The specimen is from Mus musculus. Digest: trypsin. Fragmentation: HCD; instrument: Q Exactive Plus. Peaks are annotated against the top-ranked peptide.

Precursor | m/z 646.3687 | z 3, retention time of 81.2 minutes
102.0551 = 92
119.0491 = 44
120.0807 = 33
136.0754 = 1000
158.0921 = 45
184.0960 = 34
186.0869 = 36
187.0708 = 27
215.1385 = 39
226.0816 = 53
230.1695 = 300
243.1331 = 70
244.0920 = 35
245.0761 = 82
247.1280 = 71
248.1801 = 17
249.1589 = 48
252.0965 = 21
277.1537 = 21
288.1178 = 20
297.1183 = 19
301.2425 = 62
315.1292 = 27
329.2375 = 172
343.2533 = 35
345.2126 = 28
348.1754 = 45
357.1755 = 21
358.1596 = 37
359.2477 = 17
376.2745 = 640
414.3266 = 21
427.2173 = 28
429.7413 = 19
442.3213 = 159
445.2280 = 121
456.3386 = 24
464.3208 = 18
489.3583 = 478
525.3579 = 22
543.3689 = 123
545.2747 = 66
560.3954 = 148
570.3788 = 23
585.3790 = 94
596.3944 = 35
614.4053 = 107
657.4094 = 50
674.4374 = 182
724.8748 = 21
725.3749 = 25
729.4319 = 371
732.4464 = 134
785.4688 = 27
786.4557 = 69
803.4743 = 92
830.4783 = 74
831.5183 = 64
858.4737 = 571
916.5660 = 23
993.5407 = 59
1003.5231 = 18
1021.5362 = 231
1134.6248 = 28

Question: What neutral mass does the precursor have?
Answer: Computed: 1936.084 Da. Method: (m/z − 1.00728) × 3.

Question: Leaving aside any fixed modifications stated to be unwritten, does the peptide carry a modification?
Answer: Yes. Present: a TMT 6/10/11-plex tag on the N-terminus and a TMT 6/10/11-plex tag on K13.

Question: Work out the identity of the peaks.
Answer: 376.27 (y1 +K[+229.1629]); 489.36 (y2 +L); 560.40 (y3 +A); 674.44 (y4 +N); 803.47 (y5 +E); 916.57 (y6 +L); 329.24 (b1 +[+229.1629]-V); 442.32 (b2 +I); 543.37 (b3 +T); 614.41 (b4 +A); 729.43 (b5 +D); 858.47 (b6 +E); 1021.54 (b7 +Y); 1134.62 (b8 +L); 359.25 (y1-NH3); 657.41 (y4-NH3); 785.47 (y5-H2O); 786.46 (y5-NH3); 525.36 (b3-H2O); 596.39 (b4-H2O); 1003.52 (b7-H2O); 301.24 (a1); 414.33 (a2); 830.48 (a6); 993.54 (a7); 158.09 (int(NA-CO)); 186.09 (int(NA)); 187.07 (int(AD)); 215.14 (int(IT)); 226.08 (int(EN-H2O)); 243.13 (int(LE)); 244.09 (int(EN)); 245.08 (int(DE)); 249.16 (int(YL-CO)); 277.15 (int(YL)); 288.12 (int(TAD)); 297.12 (int(ENA-H2O)); 315.13 (int(ENA)); 357.18 (int(LEN)); 102.06 (immonium E); 136.08 (immonium Y); 230.17 (tag ion)

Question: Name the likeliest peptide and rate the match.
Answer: {"[+229.1629]-VITADEYLENALK[+229.1629]": 0.99}

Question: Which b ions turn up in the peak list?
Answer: b1, b2, b3, b4, b5, b6, b7 and b8.

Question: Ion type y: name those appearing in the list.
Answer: y1, y2, y3, y4, y5 and y6.